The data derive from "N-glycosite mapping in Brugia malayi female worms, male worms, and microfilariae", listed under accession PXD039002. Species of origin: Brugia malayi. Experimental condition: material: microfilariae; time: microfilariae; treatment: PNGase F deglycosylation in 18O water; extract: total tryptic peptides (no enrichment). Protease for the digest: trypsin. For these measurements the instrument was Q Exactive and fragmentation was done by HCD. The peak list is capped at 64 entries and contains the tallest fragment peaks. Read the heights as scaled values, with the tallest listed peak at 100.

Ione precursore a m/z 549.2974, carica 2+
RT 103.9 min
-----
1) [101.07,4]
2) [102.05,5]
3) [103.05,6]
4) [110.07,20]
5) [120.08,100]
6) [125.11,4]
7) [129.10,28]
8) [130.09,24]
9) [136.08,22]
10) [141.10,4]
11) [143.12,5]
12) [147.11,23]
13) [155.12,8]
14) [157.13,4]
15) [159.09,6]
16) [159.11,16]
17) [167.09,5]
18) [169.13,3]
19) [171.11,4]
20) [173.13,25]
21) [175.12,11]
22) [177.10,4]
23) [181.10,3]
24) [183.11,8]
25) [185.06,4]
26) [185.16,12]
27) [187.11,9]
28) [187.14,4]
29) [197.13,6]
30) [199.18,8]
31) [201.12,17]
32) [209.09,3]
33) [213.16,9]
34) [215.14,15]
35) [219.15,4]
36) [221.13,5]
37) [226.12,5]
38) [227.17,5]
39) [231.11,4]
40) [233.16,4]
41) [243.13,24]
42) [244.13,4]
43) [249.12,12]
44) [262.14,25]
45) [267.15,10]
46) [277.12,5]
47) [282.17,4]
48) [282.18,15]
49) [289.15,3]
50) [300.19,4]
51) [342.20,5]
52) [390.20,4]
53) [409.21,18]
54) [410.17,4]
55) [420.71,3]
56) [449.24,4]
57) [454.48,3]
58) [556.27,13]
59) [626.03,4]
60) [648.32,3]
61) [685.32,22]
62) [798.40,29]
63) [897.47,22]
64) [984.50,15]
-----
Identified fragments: 147.11 = y1; 262.14 = y2; 409.21 = y3; 556.27 = y4; 685.32 = y5; 798.40 = y6; 897.47 = y7; 449.24 = y7(2+); 984.50 = y8; 201.12 = b2; 300.19 = b3; 129.10 = y1-H2O; 130.09 = y1-NH3; 244.13 = y2-H2O; 183.11 = b2-H2O; 282.18 = b3-H2O; 173.13 = a2; 159.11 = int. SV-CO; 185.16 = int. VL-CO; 187.11 = int. SV; 213.16 = int. VL; 215.14 = int. LE-CO; 243.13 = int. LE; 249.12 = int. EF-CO; 277.12 = int. EF; 342.20 = int. VLE; 390.20 = int. LEF; 410.17 = int. FFD; 102.05 = Imm-E; 120.08 = Imm-F
Best candidate: LSVLEFFDK
ID confidence: firm
Theoretical neutral mass: 1096.5805 Da
Observed mass: 1096.580 Da
Residues whose order the peaks leave open: none